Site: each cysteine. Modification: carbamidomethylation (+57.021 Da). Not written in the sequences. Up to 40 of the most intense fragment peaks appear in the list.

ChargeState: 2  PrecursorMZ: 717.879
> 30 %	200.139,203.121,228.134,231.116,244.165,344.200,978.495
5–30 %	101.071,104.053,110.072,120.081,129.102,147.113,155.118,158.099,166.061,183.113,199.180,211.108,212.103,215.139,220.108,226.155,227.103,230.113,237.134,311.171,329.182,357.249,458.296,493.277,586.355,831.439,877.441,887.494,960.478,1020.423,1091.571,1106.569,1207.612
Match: NLTQFNMQTLPK - 90%
PTMs: none
Calculated monoisotopic mass: 1433.7337 Da
Intensity explained: 49%
Species: Dicentrarchus labrax
Observed mass: 1433.743 Da
Stretches of unproven order: N1-L2, Q4-F5, N6-M7
Peak labels:
  101.071 immonium Q
  104.053 immonium M
  120.081 immonium F
  129.102 y1-18
  147.113 y1
  200.139 a2
  211.108 b2-17
  212.103 internal-TQ-18
  215.139 internal-LT
  226.155 y2-18
  228.134 b2
  230.113 internal-TQ
  244.165 y2
  311.171 b3-18
  329.182 b3
  357.249 y3
  458.296 y4
  586.355 y5
  831.439 y7
  1106.569 y9
  1207.612 y10

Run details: The sample analysed here came from Dicentrarchus labrax. Sample conditions: material: liver; time: 85 days of feeding. Cleavage enzyme: trypsin. Spectra from Q Exactive.